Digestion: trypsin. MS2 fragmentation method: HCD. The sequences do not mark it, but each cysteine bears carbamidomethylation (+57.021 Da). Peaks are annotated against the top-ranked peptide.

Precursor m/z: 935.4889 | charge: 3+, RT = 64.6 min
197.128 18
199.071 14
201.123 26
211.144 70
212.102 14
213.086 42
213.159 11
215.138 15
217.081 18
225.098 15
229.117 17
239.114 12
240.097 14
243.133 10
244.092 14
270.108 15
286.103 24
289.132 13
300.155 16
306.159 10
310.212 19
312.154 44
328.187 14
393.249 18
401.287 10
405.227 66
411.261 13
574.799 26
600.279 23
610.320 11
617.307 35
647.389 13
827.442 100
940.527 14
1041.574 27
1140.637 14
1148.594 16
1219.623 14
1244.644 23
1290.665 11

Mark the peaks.
internal TL-H2O at 197.128 | internal TD-H2O at 199.071 | internal VT at 201.123 | b2 at 211.144 | internal PD at 213.086 | internal LV at 213.159 | internal TL at 215.138 | internal TD at 217.081 | internal HS at 225.098 | internal LE at 243.133 | internal GDA at 244.092 | y2-NH3 at 289.132 | y5-H2O++ at 300.155 | y2 at 306.159 | b3 at 310.212 | internal PDV at 312.154 | b4-H2O at 393.249 | y3 at 405.227 | b4 at 411.261 | b11++ at 574.799 | y5-NH3 at 600.279 | b12++ at 610.320 | y5 at 617.307 | b6 at 647.389 | y7 at 827.442 | y8 at 940.527 | y9 at 1041.574 | y10 at 1140.637 | b11 at 1148.594 | b12 at 1219.623 | b13 at 1290.665

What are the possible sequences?
PLVTVHSLEGDAATDSAVTLPIPDVMR
Posterior probability: 99%

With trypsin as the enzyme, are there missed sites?
None present.

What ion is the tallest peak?
For m/z 827.442, the assignment is y7: the last 7 residues (PIPDVMR), charge 1+.